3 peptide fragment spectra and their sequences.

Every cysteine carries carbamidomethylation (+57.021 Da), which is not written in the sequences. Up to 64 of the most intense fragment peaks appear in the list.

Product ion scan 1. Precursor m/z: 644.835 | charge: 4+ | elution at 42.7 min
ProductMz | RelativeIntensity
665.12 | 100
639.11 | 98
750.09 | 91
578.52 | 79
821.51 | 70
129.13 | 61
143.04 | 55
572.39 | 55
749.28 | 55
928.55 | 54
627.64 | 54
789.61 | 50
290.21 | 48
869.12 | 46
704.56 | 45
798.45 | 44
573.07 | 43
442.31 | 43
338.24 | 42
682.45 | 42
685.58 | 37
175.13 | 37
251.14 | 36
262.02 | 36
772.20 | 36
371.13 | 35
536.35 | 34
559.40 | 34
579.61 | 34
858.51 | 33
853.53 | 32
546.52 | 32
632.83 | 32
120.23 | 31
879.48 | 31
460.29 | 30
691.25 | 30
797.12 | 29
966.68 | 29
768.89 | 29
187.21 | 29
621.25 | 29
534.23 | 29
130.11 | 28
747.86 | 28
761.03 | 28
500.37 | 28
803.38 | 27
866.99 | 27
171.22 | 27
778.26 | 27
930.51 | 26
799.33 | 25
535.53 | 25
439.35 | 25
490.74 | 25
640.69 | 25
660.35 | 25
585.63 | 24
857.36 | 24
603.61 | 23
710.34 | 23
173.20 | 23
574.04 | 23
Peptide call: LHVSHKVPGDVSLQLSTLEMDDR (99%)
Bond coverage: 10 of 22
Taxon: Homo sapiens
Fragment ions:
y1	175.13
y2	290.21
y4	536.35
y5	665.12
y6	778.26
y7	879.48
y12^2	704.56
b2	251.14
b11^2	585.63
b13^2	685.58
b14^2	749.28
b15-H2O^2	797.12
prec-H2O^4	640.69

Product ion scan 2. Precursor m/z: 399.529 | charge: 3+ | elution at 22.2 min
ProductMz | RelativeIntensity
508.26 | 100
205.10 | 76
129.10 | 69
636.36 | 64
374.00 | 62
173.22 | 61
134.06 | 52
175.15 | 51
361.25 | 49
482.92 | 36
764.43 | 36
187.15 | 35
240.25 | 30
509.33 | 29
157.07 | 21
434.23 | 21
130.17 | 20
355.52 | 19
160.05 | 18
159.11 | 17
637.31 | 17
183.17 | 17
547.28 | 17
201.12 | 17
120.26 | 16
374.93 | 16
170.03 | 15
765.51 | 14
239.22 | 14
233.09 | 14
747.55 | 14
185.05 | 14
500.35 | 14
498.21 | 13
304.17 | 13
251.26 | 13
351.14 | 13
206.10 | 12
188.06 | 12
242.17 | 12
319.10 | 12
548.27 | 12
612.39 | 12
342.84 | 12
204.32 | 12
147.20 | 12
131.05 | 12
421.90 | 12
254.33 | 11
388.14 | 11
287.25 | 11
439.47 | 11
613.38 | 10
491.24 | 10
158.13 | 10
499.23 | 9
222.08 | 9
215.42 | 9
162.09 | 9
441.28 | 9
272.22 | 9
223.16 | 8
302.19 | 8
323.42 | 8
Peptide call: MTISQQEFGR (90%)
Bond coverage: 5 of 9
Taxon: Homo sapiens
Fragment ions:
y1	175.15
y4	508.26
y5	636.36
y6	764.43
y8^2	482.92
b2	233.09
y3-H2O	361.25
a2	205.10
immonium F	120.26
y4+i	509.33
y5+i	637.31
y6+i	765.51

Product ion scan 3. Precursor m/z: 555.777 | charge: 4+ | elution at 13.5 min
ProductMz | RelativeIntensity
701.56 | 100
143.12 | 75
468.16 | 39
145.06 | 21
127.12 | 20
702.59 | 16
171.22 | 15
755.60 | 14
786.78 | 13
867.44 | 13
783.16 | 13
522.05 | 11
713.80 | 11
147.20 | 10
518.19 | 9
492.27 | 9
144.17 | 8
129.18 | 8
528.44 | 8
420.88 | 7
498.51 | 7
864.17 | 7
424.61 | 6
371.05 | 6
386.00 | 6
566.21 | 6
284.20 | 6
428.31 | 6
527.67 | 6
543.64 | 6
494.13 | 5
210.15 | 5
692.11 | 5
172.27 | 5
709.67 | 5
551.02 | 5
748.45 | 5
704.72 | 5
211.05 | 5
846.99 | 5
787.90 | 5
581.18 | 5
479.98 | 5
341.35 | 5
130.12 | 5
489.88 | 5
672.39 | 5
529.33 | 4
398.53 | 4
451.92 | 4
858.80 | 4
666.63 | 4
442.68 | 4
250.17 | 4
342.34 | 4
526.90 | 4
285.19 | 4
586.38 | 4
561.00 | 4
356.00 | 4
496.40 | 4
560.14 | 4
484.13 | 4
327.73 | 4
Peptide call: GLGGGLLNLNDASSSGPTDLSM[Oxidation]K (90%)
Bond coverage: 3 of 22
Taxon: Homo sapiens
Fragment ions:
y1	147.20
y14^2	713.80
b2	171.22
b3-H2O	210.15
a2	143.12

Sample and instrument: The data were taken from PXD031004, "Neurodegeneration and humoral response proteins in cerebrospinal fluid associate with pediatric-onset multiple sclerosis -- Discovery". The sample was sourced from Homo sapiens. Recorded for this sample: material: cerebrospinal fluid; time: first demyelinating attack. The proteins underwent trypsin digestion. Acquisition was done on Orbitrap Fusion. Fragment masses are of low resolution, good to about 0.5 m/z.